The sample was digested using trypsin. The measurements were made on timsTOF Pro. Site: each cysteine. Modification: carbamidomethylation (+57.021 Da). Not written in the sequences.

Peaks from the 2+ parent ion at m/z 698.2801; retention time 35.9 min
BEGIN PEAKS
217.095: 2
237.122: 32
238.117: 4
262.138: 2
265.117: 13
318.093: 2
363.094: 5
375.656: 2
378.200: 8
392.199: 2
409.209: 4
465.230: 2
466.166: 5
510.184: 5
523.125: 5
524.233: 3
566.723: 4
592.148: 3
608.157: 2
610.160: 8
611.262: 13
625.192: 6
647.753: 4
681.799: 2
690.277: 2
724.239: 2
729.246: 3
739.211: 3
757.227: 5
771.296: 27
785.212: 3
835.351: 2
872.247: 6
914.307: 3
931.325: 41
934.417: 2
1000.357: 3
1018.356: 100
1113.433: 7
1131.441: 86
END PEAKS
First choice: TYLSCCSDFDK
Assignment confidence: secure, 99%
PTMs: only the fixed ones
Theoretical neutral mass: 1394.5483 Da
Mass error: -1.9 ppm
Intensity explained: 83%
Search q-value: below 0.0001
Stretches of unproven order: D10-K11
Peaks accounted for: y(8)+ at 1018.356 | y(9)+ at 1131.441 | y(7)+ at 931.325 | a(2)+ at 237.122 | y(6)+ at 771.296 | b(2)+ at 265.117 | y(5)+ at 611.262 | b(3)+ at 378.200 | y(9)-H2O+ at 1113.433 | int. CCSD at 523.125 | int. CSD at 363.094 | y(7)++ at 466.166 | y(10)++ at 647.753 | y(3)+ at 409.209 | y(4)+ at 524.233 | y(7)-NH3+ at 914.307 | y(2)+ at 262.138 | b(4)+ at 465.230